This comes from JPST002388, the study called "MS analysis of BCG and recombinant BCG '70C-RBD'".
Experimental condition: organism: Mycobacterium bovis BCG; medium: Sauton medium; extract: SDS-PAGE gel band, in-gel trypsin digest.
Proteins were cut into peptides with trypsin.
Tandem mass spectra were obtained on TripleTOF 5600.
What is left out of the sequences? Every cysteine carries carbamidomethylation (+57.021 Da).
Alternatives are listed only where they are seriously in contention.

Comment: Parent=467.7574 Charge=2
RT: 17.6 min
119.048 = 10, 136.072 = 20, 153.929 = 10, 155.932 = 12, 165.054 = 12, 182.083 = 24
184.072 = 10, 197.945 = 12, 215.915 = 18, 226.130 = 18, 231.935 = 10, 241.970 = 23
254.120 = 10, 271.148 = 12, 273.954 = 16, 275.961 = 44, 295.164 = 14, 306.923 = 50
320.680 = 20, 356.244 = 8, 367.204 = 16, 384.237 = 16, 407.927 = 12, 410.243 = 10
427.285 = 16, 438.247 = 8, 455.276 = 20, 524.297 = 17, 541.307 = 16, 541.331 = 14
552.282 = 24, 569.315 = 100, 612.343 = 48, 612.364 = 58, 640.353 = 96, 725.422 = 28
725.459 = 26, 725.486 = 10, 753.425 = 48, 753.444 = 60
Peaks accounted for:
569.315: b5
640.353: b6
753.444: b7
612.364: a6
552.282: b5-NH3
182.083: y1
320.680: b6++
455.276: b4
367.204: b3-NH3
384.237: b3
427.285: a4
295.164: y2
271.148: b2
254.120: b2-NH3
356.244: a3
438.247: b4-NH3
Best candidate: RNLANALY - 0.99
Formula: C41H67N13O12; Calculated mass: 933.5032 Da; Explained intensity: 50%; Backbone bonds with an ion: 6 of 7; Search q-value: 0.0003; Neutral mass: 933.500 Da